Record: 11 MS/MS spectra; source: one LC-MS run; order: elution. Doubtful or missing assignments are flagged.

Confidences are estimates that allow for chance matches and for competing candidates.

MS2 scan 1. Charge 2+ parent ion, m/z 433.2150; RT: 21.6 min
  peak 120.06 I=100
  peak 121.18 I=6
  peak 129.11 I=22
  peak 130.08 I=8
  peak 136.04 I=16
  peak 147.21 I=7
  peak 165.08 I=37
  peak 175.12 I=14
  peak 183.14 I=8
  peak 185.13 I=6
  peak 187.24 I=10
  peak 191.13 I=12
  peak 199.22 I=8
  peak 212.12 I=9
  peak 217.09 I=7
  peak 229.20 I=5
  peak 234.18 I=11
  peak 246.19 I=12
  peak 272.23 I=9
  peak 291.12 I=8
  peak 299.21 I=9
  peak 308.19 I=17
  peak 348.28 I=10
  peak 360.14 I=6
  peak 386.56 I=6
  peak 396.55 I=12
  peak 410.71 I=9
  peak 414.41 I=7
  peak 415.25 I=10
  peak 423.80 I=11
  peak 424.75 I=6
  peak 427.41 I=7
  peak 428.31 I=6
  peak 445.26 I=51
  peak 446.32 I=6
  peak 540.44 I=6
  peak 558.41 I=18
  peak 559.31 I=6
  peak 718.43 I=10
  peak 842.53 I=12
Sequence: FC[Carbamidomethyl]LPNSK [confident, 99%]
Matched intensity: 35%
Peak identities: 445.26 [y4]; 129.11 [y1-H2O]; 558.41 [y5]; 308.19 [b2]; 234.18 [y2]; 718.43 [y6]; 348.28 [y3]; 291.12 [b2-NH3]; 217.09 [y2-NH3]; 147.21 [y1]; 427.41 [y4-H2O]; 559.31 [y5 isotope]; 446.32 [y4 isotope]; 540.44 [y5-H2O]

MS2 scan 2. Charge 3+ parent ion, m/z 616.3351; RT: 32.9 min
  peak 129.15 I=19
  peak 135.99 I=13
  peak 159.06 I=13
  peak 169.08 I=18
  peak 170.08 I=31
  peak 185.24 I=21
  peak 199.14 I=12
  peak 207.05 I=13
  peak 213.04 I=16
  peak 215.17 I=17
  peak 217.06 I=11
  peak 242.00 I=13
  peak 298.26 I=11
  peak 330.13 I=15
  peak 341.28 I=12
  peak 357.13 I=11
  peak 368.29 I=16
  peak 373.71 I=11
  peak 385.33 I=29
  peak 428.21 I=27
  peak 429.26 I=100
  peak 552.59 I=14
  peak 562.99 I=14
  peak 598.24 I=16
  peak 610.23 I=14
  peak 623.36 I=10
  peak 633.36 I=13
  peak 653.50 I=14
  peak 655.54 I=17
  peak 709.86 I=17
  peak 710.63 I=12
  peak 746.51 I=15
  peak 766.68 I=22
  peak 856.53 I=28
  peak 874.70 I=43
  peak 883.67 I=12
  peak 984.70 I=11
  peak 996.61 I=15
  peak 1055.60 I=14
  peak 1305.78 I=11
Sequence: VSEIISYAKDENIPIR [confident, 99%]
Matched intensity: 51%
Peak identities: 429.26 [b4]; 874.70 [y15 2+]; 385.33 [y3]; 856.53 [y7]; 766.68 [y13 2+]; 169.08 [b2-H2O]; 215.17 [b4 2+]; 709.86 [y12 2+]; 368.29 [y3-NH3]; 1055.60 [y9]; 653.50 [y11 2+]; 159.06 [a2]; 135.99 [imm Y]; 1305.78 [y11]; 298.26 [b3-H2O]; 984.70 [y8]

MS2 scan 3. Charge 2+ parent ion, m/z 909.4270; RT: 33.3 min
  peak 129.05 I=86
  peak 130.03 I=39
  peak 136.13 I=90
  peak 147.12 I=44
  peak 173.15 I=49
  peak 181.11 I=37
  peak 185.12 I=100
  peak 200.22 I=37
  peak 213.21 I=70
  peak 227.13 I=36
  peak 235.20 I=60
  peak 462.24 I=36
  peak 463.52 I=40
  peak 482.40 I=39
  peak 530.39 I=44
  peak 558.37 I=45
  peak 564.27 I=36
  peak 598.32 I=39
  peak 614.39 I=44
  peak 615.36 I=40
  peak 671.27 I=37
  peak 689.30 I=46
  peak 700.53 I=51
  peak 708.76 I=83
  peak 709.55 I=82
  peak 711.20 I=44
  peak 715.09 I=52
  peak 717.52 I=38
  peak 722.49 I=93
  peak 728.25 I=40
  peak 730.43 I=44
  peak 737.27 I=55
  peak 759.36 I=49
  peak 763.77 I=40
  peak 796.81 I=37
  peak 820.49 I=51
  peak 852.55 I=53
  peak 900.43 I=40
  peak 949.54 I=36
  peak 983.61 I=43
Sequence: GGPGM[Oxidation]QEM[Oxidation]LYPTTYLK [leaning, 80%]; or GGP[Oxidation]GM[Oxidation]QEMLYPTTYLK [doubtful, 10%]
Too few site-determining ions to place the modification firmly.
Peak identities for the leading candidate: 722.49 [y6]; 136.13 [imm Y]; 852.55 [y14 2+]; 820.49 [b8]; 147.12 [y1]; 900.43 [precursor-H2O 2+]

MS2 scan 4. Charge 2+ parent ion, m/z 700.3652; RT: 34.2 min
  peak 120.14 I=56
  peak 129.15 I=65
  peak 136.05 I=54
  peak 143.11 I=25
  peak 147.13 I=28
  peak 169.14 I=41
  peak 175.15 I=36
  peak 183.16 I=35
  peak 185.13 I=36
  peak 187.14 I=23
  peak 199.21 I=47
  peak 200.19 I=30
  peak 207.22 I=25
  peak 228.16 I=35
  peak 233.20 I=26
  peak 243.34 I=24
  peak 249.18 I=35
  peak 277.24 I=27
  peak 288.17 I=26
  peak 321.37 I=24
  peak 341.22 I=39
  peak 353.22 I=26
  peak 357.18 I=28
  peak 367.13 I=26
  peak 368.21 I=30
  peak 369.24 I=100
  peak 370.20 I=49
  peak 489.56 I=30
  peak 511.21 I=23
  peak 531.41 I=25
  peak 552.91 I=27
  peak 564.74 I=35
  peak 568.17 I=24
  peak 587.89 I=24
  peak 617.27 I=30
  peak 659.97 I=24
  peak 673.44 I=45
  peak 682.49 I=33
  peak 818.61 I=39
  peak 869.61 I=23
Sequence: YIAAYTSVLENR [fairly confident, 90%]
Matched intensity: 14%
Peak identities: 818.61 [y7]; 175.15 [y1]; 249.18 [a2]; 277.24 [b2]; 531.41 [y4]; 869.61 [b8]

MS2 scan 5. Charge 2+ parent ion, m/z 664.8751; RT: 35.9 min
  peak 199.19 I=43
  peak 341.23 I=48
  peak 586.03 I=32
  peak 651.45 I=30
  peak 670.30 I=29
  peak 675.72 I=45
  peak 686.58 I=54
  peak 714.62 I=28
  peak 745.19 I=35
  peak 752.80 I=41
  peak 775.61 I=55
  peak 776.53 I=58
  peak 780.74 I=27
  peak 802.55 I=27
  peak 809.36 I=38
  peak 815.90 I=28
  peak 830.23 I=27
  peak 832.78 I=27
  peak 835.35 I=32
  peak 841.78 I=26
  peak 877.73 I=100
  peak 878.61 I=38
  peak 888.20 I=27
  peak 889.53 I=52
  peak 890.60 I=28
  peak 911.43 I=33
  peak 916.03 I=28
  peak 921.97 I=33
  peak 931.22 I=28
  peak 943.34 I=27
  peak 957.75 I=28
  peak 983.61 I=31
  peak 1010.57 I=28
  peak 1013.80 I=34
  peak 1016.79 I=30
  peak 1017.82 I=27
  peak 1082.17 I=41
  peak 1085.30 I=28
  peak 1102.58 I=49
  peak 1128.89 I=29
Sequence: IINVLGETIDNK [fairly confident, 90%]
Matched intensity: 19%
Peak identities: 776.53 [y7]; 889.53 [y8]; 1102.58 [y10]; 341.23 [b3]; 199.19 [a2]; 890.60 [y8 isotope]

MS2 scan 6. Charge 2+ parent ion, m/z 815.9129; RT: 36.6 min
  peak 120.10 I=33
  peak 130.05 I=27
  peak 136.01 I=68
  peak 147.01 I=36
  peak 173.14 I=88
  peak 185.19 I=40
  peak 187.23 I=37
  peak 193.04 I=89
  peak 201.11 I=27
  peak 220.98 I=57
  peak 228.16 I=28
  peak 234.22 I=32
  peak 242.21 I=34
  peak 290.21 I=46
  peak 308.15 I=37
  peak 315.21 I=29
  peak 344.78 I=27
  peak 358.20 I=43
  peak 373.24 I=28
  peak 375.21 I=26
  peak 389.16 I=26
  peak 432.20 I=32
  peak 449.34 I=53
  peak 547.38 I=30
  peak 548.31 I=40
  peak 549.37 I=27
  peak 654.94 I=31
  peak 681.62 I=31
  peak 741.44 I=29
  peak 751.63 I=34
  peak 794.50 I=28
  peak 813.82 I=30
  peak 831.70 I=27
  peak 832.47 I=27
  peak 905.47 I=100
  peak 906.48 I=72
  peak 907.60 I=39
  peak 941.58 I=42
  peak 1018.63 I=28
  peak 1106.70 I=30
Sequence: ENEFGLFLGTAHPAK [confident, 98%]
Matched intensity: 20%
Peak identities: 941.58 [y9]; 147.01 [y1]; 751.63 [y14 2+]; 120.10 [imm F]; 681.62 [y7]; 315.21 [y3]; 373.24 [b3]; 794.50 [y8]; 130.05 [y1-NH3]; 201.11 [y2-NH3]

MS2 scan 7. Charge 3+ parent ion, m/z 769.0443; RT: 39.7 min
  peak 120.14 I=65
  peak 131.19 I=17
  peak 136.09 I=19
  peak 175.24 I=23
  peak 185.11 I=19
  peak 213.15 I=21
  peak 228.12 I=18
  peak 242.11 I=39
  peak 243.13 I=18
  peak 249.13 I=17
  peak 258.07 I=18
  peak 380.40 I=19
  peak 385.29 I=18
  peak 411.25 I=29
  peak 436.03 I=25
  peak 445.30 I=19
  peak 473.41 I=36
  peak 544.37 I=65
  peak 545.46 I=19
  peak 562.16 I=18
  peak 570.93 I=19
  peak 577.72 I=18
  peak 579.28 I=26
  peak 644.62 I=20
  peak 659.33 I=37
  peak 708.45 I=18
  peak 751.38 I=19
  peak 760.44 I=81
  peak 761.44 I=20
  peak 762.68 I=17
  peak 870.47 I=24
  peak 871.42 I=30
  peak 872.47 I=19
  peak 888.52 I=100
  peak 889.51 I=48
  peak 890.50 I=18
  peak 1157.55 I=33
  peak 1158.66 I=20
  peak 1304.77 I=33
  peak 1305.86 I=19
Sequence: SGLNIEHYENFIQTDAAINR [confident, 99%]
Matched intensity: 68%
Peak identities: 888.52 [y8]; 760.44 [y7]; 544.37 [y5]; 120.14 [imm F]; 889.51 [y8 isotope]; 659.33 [y6]; 473.41 [y4]; 1304.77 [b11]; 1157.55 [b10]; 871.42 [y8-NH3]; 579.28 [b10 2+]; 870.47 [y8-H2O]; 175.24 [y1]; 761.44 [y7 isotope]; 1158.66 [b10 isotope]; 751.38 [b7]; 136.09 [imm Y]; 545.46 [y5 isotope]; 872.47 [y8-NH3 isotope]; 1305.86 [b11 isotope]; 258.07 [b3]; 385.29 [y3-NH3]

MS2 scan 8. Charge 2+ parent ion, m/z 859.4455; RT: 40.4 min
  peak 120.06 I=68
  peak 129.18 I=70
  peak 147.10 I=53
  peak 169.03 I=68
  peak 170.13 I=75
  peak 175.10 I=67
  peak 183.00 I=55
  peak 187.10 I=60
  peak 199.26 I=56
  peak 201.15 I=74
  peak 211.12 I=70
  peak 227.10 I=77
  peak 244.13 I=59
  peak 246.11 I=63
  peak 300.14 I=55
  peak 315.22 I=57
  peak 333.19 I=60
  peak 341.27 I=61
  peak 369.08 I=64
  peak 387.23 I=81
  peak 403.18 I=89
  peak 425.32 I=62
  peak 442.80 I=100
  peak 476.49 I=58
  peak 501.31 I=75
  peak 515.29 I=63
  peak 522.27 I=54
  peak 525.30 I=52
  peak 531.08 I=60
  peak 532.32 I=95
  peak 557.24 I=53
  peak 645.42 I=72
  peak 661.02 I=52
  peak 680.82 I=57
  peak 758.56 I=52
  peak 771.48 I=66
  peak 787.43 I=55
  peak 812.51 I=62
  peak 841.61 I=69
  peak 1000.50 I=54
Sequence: NMSAAAATELIIEGQAK [confident, 99%]
Matched intensity: 23%
Peak identities: 532.32 [y5]; 403.18 [y4]; 645.42 [y6]; 129.18 [y1-H2O]; 246.11 [b2]; 333.19 [b3]; 1000.50 [y9]; 147.10 [y1]; 758.56 [y7]

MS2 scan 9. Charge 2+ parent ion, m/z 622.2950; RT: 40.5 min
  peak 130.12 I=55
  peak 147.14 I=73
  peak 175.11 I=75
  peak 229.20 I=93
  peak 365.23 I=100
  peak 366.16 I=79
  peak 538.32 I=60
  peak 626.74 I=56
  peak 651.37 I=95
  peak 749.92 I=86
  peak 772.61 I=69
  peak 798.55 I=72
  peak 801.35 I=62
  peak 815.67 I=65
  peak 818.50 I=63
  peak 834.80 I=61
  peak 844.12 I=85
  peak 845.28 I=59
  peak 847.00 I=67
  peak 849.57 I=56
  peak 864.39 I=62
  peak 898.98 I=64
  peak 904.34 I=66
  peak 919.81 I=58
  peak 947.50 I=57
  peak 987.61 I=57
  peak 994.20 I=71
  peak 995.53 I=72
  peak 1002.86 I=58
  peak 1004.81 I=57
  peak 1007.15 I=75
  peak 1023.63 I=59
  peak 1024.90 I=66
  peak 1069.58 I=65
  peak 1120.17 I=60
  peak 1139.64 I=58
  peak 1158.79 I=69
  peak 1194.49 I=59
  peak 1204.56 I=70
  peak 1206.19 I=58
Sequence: DSENFIDYIK [fairly confident, 90%]
Matched intensity: 14%
Peak identities: 651.37 [y5]; 175.11 [a2]; 147.14 [y1]; 798.55 [y6]; 538.32 [y4]

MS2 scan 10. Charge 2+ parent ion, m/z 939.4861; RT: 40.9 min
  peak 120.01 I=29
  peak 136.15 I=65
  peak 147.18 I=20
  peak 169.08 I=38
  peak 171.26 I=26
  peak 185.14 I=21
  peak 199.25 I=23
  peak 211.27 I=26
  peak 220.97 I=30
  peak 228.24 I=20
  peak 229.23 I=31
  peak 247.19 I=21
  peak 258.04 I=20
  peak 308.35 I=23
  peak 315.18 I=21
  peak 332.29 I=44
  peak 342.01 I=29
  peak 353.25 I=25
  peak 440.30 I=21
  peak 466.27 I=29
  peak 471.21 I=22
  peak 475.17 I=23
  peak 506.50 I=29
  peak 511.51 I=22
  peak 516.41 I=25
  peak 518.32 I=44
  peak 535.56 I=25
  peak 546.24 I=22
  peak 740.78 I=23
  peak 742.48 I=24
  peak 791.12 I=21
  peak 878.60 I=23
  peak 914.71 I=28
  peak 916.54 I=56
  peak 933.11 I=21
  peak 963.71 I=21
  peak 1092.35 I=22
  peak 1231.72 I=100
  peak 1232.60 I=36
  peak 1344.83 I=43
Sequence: GIYSLLGEEGNNLSVGQK [fairly confident, 90%]
Matched intensity: 40%
Peak identities: 1231.72 [y12]; 136.15 [imm Y]; 916.54 [y9]; 518.32 [y5]; 332.29 [y3]; 1344.83 [y13]; 1232.60 [y12 isotope]; 171.26 [b2]; 516.41 [b5-H2O]; 315.18 [y3-NH3]; 147.18 [y1]

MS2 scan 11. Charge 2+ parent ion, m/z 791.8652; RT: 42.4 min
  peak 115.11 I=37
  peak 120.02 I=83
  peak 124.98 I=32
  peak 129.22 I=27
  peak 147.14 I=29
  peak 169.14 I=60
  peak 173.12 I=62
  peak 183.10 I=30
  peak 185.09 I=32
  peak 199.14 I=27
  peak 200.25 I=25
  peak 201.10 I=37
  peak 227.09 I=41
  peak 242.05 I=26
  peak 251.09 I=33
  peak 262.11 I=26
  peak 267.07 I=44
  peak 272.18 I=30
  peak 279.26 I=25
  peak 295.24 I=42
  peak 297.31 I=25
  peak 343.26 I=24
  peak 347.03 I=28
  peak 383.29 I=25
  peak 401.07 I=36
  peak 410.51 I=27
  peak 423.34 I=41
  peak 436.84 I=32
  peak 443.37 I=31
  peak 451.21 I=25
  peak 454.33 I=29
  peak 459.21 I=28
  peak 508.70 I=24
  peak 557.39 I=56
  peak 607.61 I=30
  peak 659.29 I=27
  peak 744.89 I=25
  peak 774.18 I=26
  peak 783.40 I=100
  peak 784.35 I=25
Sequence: FFQVYDPNFYDK [fairly confident, 90%]
Matched intensity: 24%
Peak identities: 783.40 [y6]; 267.07 [a2]; 295.24 [b2]; 423.34 [b3]; 147.14 [y1]; 129.22 [y1-H2O]; 262.11 [y2]; 784.35 [y6 isotope]

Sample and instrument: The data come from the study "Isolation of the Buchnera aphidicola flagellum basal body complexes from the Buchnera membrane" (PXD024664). Biological source: Buchnera aphidicola str. APS (Acyrthosiphon pisum). The sample was digested using trypsin. The data come from Orbitrap Fusion. Fragments were measured at unit resolution, so match them within 0.5 m/z.